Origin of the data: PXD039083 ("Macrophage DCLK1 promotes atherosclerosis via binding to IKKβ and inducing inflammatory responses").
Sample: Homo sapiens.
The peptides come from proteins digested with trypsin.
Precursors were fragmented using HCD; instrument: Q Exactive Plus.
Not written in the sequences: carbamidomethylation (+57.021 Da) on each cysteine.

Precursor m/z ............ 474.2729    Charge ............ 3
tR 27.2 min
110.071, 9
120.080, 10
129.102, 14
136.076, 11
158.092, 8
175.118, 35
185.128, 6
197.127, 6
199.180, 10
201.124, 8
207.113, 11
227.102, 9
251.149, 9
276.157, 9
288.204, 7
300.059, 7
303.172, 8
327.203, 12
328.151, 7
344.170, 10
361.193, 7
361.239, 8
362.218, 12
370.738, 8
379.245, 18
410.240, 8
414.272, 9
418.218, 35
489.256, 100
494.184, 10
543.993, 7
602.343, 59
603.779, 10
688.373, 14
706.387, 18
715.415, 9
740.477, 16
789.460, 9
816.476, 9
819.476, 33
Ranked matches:
* KIHPQ(+0.98)TIIAGWR (98%)
Modified residues: deamidation on Q5
Error: -1.3 ppm
Cleavages seen: 8 of 11
From protein: T-complex protein 1 subunit beta (CCT2, P78371)
Residues: 120-131
Neutral mass: 1419.797 Da
Assignments: y1 +R 175.118; y2 +W 361.193; y3 +G 418.218; y4 +A 489.256; y5 +I 602.343; y6 +I 715.415; y7 +T 816.476; b3 +KIH 379.245; b5^2+ +PQ(+0.98) 303.172; b6 +T 706.387; b7 +I 819.476; b7^2+ 410.240; y1-NH3 158.092; y2-NH3 344.170; b3-H2O 361.239; b3-NH3 362.218; b6-H2O 688.373; IA internal 185.128; PQ(+0.98) internal 227.102; IH internal 251.149; PQ(+0.98)T internal 328.151; immonium H 110.071